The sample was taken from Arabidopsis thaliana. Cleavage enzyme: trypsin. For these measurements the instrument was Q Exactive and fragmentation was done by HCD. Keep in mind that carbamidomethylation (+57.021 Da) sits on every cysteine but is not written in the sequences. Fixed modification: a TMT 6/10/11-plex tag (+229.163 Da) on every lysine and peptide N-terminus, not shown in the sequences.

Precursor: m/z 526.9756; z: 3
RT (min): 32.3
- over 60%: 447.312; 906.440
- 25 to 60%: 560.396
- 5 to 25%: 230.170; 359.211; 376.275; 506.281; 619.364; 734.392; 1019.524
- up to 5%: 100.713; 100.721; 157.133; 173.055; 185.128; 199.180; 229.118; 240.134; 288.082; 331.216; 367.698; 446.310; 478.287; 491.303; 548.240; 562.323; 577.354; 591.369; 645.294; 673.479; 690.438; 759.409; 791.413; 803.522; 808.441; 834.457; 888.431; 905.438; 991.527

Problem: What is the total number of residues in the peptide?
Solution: 10 residues in total.

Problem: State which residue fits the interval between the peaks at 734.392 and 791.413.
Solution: Here the gap is 57.021, a match for glycine (G) with its residue mass of 57.021.

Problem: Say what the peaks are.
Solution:
y1: 376.275
y2: 447.312
y3: 560.396
y4: 673.479
b1: 359.211
b2: 506.281
b3: 619.364
b4: 734.392
b5: 791.413
b6: 906.440
b7: 1019.524
b6-18: 888.431
a1: 331.216
a2: 478.287
a3: 591.369
a7: 991.527
int(IA-28): 157.133
int(N(+0.98)G): 173.055
int(IA): 185.128
int(LN(+0.98)): 229.118
int(N(+0.98)GD): 288.082
whole tag: 230.170

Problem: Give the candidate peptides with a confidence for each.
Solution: EFLN(+0.98)GDLIAK, high

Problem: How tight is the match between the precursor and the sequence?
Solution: The deviation from the calculated m/z of 526.9763 is -1.3 ppm.

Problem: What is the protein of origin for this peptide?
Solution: Photosystem I reaction center subunit III, chloroplastic (PSAF, Q9SHE8), residues 210 to 219; it is shared, with other genes numbering 1.

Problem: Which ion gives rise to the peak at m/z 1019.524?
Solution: For m/z 1019.524, the assignment is b7: the first 7 residues (EFLNGDL), charge 1+.